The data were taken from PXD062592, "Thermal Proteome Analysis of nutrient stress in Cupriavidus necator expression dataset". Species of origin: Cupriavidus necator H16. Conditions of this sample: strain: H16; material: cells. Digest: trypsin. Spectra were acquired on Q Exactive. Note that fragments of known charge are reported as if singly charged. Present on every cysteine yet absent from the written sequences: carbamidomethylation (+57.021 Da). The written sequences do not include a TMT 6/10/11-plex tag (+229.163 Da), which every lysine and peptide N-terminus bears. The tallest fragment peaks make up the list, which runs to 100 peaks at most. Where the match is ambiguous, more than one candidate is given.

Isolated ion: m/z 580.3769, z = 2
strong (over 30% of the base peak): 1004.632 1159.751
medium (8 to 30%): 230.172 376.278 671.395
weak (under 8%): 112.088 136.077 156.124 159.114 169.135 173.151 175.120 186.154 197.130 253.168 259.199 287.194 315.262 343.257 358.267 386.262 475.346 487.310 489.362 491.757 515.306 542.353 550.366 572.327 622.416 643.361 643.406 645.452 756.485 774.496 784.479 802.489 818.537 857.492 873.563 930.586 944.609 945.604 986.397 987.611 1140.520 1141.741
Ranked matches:
- GVEGVIK (confidence 99%)
Formula: C47[13C]8H96N10[15N]2O14; Cleavages seen: 6 of 6; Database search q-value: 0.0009; Protein match: ABC transporter substrate-binding protein (ttg2D, Q0K680); Residues: 189-195; Taxon: Cupriavidus necator; Peptide ends: one end was not made by the enzyme; Order taken from the database: none
What each peak is: 230.172 (intact tag) | 259.199 (a1) | 287.194 (b1) | 358.267 (a2) | 376.278 (y1) | 386.262 (b2) | 487.310 (a3) | 489.362 (y2) | 515.306 (b3) | 572.327 (b4) | 645.452 (y4) | 671.395 (b5) | 756.485 (y5-H2O) | 774.496 (y5) | 784.479 (b6) | 873.563 (y6) | 1159.751 (p)